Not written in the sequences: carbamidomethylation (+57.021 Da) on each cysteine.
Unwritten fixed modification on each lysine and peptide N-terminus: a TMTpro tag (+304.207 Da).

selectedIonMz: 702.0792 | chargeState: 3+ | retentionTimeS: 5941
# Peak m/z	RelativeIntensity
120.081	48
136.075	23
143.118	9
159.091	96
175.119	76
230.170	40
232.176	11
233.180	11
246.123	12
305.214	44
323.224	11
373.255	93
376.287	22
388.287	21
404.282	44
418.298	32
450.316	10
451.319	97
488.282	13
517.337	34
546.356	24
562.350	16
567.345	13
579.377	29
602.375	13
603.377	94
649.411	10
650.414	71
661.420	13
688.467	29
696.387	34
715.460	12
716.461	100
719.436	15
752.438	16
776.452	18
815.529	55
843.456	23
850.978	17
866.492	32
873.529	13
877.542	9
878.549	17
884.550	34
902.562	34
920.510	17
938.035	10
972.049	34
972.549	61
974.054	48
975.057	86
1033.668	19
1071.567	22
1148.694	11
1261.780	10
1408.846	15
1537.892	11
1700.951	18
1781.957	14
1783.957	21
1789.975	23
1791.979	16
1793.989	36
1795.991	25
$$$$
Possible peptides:
* VYEFLDKLDVVR: 99%
Modified residues: only the fixed ones; Elemental formula: C86[13C]14H160N18[15N]4O26; Calculated monoisotopic mass: 2103.2225 Da; Error: -3.2 ppm; Bonds covered: 10 of 11; From protein: 26S proteasome non-ATPase regulatory subunit 3 (PSMD3, O43242); Protein positions: 217-228; Order not shown by the fragments: none
Annotation:
mz,ion
120.081,immonium F
136.075,immonium Y
175.119,y1
305.214,intact tag
373.255,y3
376.287,a1
404.282,b1
488.282,y4
517.337,y6²⁺
567.345,b2
661.420,int. LDK
696.387,b3
752.438,b7²⁺
843.456,b4
850.978,y11²⁺
866.492,b9²⁺
1033.668,y6
1071.567,b6
1148.694,y7
1261.780,y8
1408.846,y9
1537.892,y10
1700.951,y11

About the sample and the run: The sample was sourced from Homo sapiens. Digestion of the proteins employed trypsin. Instrument: Orbitrap Exploris 480 (fragmentation by HCD).